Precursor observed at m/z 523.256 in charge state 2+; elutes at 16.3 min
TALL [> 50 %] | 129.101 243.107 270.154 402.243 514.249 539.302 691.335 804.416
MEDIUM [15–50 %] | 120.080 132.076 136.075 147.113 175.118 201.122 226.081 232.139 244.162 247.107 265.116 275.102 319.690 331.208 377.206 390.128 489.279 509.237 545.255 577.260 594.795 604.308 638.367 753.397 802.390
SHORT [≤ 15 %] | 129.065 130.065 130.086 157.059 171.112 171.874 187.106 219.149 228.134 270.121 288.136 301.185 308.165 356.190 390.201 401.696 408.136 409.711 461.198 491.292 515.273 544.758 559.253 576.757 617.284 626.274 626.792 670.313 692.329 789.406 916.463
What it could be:
1. EYDVHAVGR, near certain
Modified residues: none; Elemental formula: C45H68N14O15; Backbone bonds with an ion: 8 of 8; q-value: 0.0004; From protein: Condensin-2 complex subunit kle-2 (kle-2, P34341); Location: 731-739; Protein's organism: Caenorhabditis elegans; Neutral mass: 1044.497 Da; Order taken from the database: none
Ions assigned:
- imm Y, 136.075
- y1, 175.118
- internal-AVG, 228.134
- y2, 232.139
- a2, 265.116
- y5++, 270.154
- b2-H2O, 275.102
- y6++, 319.690
- y3, 331.208
- y7++, 377.206
- b3-H2O, 390.128
- y4, 402.243
- b3, 408.136
- parent-H2O++, 514.249
- y5, 539.302
- y6, 638.367
- y7, 753.397
- y8, 916.463

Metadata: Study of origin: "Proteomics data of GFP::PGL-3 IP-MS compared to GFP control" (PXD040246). Sampled organism(s): Caenorhabditis elegans. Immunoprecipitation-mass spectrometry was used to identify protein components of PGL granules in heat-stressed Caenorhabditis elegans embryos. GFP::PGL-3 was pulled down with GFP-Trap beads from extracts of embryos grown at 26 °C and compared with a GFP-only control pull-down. Recorded for this sample: material: embryos; treatment: heat stress (26 °C); extract: GFP-Trap immunoprecipitation. The protease used was trypsin. MS2 spectra: HCD, acquired on Orbitrap Exploris 480.